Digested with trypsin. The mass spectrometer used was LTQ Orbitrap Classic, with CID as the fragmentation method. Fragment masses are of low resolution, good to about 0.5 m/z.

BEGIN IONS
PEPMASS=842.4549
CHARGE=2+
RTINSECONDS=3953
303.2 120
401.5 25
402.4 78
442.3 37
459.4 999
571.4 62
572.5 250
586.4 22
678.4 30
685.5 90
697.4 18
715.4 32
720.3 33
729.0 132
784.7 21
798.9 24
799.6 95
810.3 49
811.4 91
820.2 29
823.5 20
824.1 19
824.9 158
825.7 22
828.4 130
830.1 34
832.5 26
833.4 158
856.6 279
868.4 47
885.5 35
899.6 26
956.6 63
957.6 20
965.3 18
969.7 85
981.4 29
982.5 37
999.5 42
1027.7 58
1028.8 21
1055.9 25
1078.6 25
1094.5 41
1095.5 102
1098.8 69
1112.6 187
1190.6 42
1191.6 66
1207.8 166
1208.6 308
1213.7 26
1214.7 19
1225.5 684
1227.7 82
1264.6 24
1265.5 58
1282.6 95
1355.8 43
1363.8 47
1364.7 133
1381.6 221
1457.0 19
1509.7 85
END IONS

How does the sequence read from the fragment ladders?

The neutral mass of the precursor (m/z 842.4549, 2+) is 1682.895 Da.

y fragments, read from the C-terminus, starting with one water and one proton (19.018):
y2 303.2: +284.2 = a gap that may be F + H, or H + M(+15.99), or K/Q + R (this step gives no order)
y3 402.4: +99.2 = V
y4 459.4: +57.0 = G
y5 572.5: +113.1 = L/I
y6 685.5: +113.0 = L/I
y7 799.6: +114.1 = N
y8 856.6: +57.0 = G
y9 969.7: +113.1 = L/I
y10 1098.8: +129.1 = E
y11 1227.7: +128.9 = E
y12 1355.8: +128.1 = K/Q
What is left from the last y ion to MH+: 328.1 = residues not identified by this step

b series (read from the N-terminus; start 1.007, a proton):
b ion 586.4: +585.4 = residues not identified by this step
b ion 715.4: +129.0 = E
b ion 828.4: +113.0 = L/I
b ion 885.5: +57.1 = G
b ion 999.5: +114.0 = N
b ion 1112.6: +113.1 = L/I
b ion 1225.5: +112.9 = L/I
b ion 1282.6: +57.1 = G
b ion 1381.6: +99.0 = V
b ion 1509.7: +128.1 = K/Q
Interval from the last b ion to the full peptide (MH+ less H2O): 156.2 = R

Reading, N- to C-terminus: <gap 328.1>(K/Q)EELGNLLGV(K/Q)R (unresolved stretches are given as masses). L stands for leucine or isoleucine, which have the same mass.

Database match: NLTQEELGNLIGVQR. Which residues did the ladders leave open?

NLT weighs 328.175, for the gap of 328.1.
Its calculated mass is 1682.895 Da, and the precursor gives 1682.895.

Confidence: 99%
Annotated peaks: 303.2 y2, 402.4 y3, 442.3 y4-NH3, 459.4 y4, 572.5 y5, 586.4 b5, 678.4 y12²⁺, 685.5 y6, 697.4 b6-H2O, 715.4 b6, 729.0 y13²⁺, 799.6 y7, 810.3 b7-H2O, 811.4 b7-NH3, 828.4 b7, 833.4 p-H2O²⁺, 856.6 y8, 868.4 b8-NH3, 885.5 b8, 969.7 y9, 982.5 b9-NH3, 999.5 b9, 1094.5 b10-H2O, 1095.5 b10-NH3, 1098.8 y10, 1112.6 b10, 1207.8 b11-H2O, 1208.6 b11-NH3, 1225.5 b11, 1227.7 y11, 1264.6 b12-H2O, 1282.6 b12, 1355.8 y12, 1363.8 b13-H2O, 1364.7 b13-NH3, 1381.6 b13, 1509.7 b14